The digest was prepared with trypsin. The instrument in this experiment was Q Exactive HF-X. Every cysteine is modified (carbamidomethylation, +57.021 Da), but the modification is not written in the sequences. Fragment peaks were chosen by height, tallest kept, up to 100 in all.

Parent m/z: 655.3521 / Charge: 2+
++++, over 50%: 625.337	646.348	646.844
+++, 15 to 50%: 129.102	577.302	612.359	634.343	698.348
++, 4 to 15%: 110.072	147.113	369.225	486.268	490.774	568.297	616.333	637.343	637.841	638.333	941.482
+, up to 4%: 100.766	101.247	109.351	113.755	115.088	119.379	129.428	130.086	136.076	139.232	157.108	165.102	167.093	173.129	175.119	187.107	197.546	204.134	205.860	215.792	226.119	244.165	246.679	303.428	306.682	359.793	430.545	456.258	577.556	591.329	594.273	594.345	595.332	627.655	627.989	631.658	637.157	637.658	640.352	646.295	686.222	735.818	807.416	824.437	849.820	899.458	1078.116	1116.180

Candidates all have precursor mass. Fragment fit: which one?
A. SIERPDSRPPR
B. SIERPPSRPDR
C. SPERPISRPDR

A, that is, SIERPDSRPPR.

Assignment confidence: high
Explained peaks: 175.119 = y1 | 369.225 = y3 | 612.359 = y5 | 306.682 = y5++ | 824.437 = y7 | 490.774 = y8++ | 486.268 = b4 | 698.348 = b6 | 941.482 = b8 | 568.297 = b10++ | 157.108 = y1-H2O | 594.345 = y5-H2O | 595.332 = y5-NH3 | 807.416 = y7-NH3 | 173.129 = a2 | 646.348 = parent-H2O++ | 646.844 = parent-NH3++